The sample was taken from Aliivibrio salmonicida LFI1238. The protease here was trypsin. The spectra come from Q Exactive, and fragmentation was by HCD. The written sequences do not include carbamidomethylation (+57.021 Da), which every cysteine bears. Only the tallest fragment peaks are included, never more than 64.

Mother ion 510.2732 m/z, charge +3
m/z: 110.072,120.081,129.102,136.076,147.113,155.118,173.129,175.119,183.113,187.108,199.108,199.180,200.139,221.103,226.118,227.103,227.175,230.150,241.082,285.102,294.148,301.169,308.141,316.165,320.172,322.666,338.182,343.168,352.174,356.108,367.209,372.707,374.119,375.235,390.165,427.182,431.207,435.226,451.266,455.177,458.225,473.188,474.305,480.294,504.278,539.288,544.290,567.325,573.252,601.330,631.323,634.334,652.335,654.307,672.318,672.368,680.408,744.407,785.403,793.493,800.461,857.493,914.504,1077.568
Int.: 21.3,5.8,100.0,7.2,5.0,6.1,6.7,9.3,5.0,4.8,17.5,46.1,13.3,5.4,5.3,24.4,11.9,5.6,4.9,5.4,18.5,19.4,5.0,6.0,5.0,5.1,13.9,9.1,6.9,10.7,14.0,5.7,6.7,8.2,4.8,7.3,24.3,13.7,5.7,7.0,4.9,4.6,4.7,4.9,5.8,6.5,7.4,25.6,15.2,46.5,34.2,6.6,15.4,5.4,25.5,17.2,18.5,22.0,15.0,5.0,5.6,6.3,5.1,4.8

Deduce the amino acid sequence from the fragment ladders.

The precursor's neutral mass is 1527.798 Da, given m/z 510.2732 and charge 3+.

The y series is read from the C-terminus and starts from water plus a proton (19.018):
y1 147.113: +128.095 = K
y2 294.148: +147.035 = M(+15.99)
y3 431.207: +137.059 = H
y4 544.290: +113.083 = L/I
y5 631.323: +87.033 = S
y6 744.407: +113.084 = L/I
y7 857.493: +113.086 = L/I
What remains between the final y ion and the whole peptide (MH+)? 671.31 = an unassigned stretch

The b ladder begins at 1.007 (a proton) and is read from the N-terminus:
b2 200.139: +199.132 = a gap (could be A + K, in either order)
b4 458.225: +258.086 = possibly E + E
b5 573.252: +115.027 = D
b6 672.318: +99.066 = V
b7 785.403: +113.085 = L/I

From these steps alone: (199.132 Da)(258.086 Da)DVLLSLHM[+15.9949]K. L = Leu or Ile.

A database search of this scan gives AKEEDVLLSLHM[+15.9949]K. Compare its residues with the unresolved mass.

The gap of 199.132 is AK, calculated 199.132.
The gap of 258.086 is EE, calculated 258.085.
Its calculated mass is 1527.797 Da, and the precursor gives 1527.798.

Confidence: 99%
Interpreted peaks:
ion	m/z
imm H	110.07
y1-H2O	129.10
y1	147.11
b2-NH3	183.11
b2	200.14
b4-NH3²⁺	221.10
y2-CH4SO	230.15
y2	294.15
y5²⁺	316.17
SLH-H2O internal	320.17
SLH internal	338.18
EED-H2O internal	356.11
y3-CH4SO	367.21
y6²⁺	372.71
EED internal	374.12
y3	431.21
LSLH internal	451.27
b4	458.23
EEDV internal	473.19
y4-CH4SO	480.29
y4	544.29
y5-CH4SO	567.33
b5	573.25
y5	631.32
b6-H2O	654.31
b6	672.32
y6-CH4SO	680.41
y6	744.41
b7	785.40
y7-CH4SO	793.49
y7	857.49
Further peaks fit a co-eluting peptide: LLPEYNKAPEVTR, charge 3, m/z 510.62; its peaks: y1 175.12, b2 227.18, y3 375.24, y4 504.28, y5 601.33, y6 672.37, y7 800.46, y8 914.50, y9 1077.57